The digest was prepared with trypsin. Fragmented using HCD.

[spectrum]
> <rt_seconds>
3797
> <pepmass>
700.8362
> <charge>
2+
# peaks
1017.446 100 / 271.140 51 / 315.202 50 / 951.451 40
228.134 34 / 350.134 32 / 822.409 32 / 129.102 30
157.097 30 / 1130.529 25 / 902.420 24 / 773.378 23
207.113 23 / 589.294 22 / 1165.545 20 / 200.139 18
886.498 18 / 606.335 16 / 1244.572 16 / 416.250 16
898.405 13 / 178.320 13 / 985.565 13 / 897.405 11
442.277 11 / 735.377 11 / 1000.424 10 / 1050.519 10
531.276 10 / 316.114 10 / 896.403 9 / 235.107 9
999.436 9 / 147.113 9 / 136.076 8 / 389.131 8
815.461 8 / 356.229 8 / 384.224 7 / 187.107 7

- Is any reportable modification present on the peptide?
  Affirmative: carbamylation on the N-terminus.

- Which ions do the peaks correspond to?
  [(1017.446, "y9"), (271.140, "b2"), (315.202, "y3"), (228.134, "internal NI"), (129.102, "a1"), (157.097, "b1"), (1130.529, "y10"), (902.420, "y8"), (200.139, "y2-H2O"), (1244.572, "y11"), (416.250, "y4"), (1000.424, "y9-NH3"), (999.436, "y9-H2O"), (147.113, "y1"), (356.229, "a3"), (384.224, "b3")]

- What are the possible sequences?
  [+43.0058]-LNIDDNQETPAK
ID confidence: 85%

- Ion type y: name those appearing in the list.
  y1, y3, y4, y8, y9, y10 and y11.

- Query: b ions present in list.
  b1, b2 and b3.